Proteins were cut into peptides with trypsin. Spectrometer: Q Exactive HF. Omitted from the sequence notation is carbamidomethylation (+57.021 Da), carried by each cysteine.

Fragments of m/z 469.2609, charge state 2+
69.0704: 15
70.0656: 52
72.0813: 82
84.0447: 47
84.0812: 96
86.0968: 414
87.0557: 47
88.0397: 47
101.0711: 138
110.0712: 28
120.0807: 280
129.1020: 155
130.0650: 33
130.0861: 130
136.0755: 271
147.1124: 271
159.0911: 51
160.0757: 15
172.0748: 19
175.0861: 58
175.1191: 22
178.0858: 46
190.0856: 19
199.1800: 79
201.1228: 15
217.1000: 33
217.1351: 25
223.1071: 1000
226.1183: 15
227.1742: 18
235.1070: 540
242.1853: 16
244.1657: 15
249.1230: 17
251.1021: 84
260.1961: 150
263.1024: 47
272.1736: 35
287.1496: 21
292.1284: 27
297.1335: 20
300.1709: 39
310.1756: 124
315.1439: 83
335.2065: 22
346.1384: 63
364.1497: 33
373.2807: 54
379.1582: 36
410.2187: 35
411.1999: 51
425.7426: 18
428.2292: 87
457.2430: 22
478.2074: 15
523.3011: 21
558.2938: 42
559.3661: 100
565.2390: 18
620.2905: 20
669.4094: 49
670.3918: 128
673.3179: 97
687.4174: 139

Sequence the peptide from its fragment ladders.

A precursor at m/z 469.2609 with charge 2+ means a neutral mass of 936.507 Da.

With water plus a proton (19.018) as the starting point, the y ladder from the C-terminus reads:
y1 147.1124: +128.0946 = K
y2 260.1961: +113.0837 = L/I
y3 373.2807: +113.0846 = L/I
y5 687.4174: +314.1367 = tentatively Q + W, order unknown
From the last y ion up to MH+: 250.10 = tentatively S + Y, order unknown

The b-ion series, read from the N-terminus, with a start of 1.007 (one proton):
b2 251.1021: +250.0948 = tentatively S + Y, order unknown
b3 379.1582: +128.0561 = Q
b4 565.2390: +186.0808 = W
What is left from the last b ion to MH+ less water: 354.26 = unidentified residues

Combined: [gap 250.0948]QWLLK. These steps give only the mass of each gap. Each L may be isoleucine.

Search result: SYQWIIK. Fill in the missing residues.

250.0948: SY, 250.095 by calculation
Whole peptide: calculated 936.507 Da, measured 936.507.

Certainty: very high
Peak annotations: immonium Q-NH3 at 84.0447 | immonium K-NH3 at 84.0812 | immonium L/I at 86.0968 | immonium Q at 101.0711 | y1-H2O at 129.1020 | y1-NH3 at 130.0861 | immonium Y at 136.0755 | y1 at 147.1124 | immonium W at 159.0911 | int II-CO at 199.1800 | a2 at 223.1071 | int II at 227.1742 | y2-H2O at 242.1853 | b2 at 251.1021 | y2 at 260.1961 | int WI-CO at 272.1736 | int QW-CO at 287.1496 | int YQ at 292.1284 | int WI at 300.1709 | int QW at 315.1439 | y3 at 373.2807 | b3 at 379.1582 | y6^2 at 425.7426 | int QWI at 428.2292 | int YQW at 478.2074 | b4 at 565.2390 | y5-NH3 at 670.3918 | y5 at 687.4174